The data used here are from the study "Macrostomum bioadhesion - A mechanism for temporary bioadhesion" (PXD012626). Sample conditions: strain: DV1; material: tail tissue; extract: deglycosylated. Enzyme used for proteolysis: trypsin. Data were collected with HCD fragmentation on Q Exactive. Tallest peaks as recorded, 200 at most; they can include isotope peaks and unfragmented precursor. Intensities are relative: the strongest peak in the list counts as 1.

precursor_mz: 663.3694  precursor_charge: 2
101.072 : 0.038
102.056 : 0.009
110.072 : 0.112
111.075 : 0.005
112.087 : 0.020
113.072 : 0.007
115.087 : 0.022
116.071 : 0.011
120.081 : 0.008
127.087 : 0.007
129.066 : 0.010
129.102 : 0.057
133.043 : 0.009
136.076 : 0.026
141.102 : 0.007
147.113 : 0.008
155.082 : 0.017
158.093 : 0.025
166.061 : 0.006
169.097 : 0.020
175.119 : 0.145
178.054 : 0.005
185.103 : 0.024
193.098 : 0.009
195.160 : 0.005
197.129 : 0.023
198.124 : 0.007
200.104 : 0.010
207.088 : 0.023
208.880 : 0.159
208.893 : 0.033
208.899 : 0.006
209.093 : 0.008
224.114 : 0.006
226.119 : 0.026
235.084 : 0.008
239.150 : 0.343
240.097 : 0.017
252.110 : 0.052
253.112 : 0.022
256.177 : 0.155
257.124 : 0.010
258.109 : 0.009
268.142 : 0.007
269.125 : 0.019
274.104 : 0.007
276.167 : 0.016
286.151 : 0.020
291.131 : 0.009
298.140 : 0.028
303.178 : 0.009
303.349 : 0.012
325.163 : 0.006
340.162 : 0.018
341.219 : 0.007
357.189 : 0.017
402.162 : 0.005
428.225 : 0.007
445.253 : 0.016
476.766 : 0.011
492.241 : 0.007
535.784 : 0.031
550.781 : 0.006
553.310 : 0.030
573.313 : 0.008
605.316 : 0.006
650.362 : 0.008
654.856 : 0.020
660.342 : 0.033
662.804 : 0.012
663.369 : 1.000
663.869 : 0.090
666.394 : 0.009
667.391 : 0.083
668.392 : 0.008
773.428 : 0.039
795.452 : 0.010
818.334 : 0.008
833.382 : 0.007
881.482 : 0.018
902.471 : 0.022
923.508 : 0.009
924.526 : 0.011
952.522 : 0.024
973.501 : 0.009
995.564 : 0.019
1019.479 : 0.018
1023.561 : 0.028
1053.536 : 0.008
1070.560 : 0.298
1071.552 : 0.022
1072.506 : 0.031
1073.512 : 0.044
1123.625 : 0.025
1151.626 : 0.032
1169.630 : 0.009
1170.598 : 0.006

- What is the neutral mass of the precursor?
  Multiplying (m/z − 1.00728) by 2 gives a neutral mass of 1324.724 Da.

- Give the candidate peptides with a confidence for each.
  VRPAELSQAAQR - confident

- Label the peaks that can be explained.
  663.37 → prec^2
239.15 → b2-NH3
1070.56 → y10
256.18 → b2
175.12 → y1
663.87 → prec^2+i
773.43 → y7
101.07 → Imm-Q
660.34 → y6
1151.63 → b11
535.78 → y10^2
553.31 → b5
1023.56 → b10
298.14 → internal PAE
158.09 → y1-NH3
1123.63 → a11
952.52 → b9
902.47 → y8
286.15 → y2-NH3
112.09 → Imm-R-NH3
169.10 → internal PA
654.86 → prec-NH3^2
995.56 → a10
881.48 → b8
357.19 → y3-NH3
445.25 → y4
476.77 → b9^2
924.53 → a9
200.10 → internal QA
303.18 → y2
102.06 → Imm-E
973.50 → y9
666.39 → b6
1053.54 → y10-NH3
573.31 → y5
428.23 → y4-NH3
141.10 → internal PA-CO
605.32 → y11-NH3^2

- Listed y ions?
  y1, y2, y4, y5, y6, y7, y8, y9 and y10.

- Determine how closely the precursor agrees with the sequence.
  Calc. m/z 663.3678, error +2.3 ppm.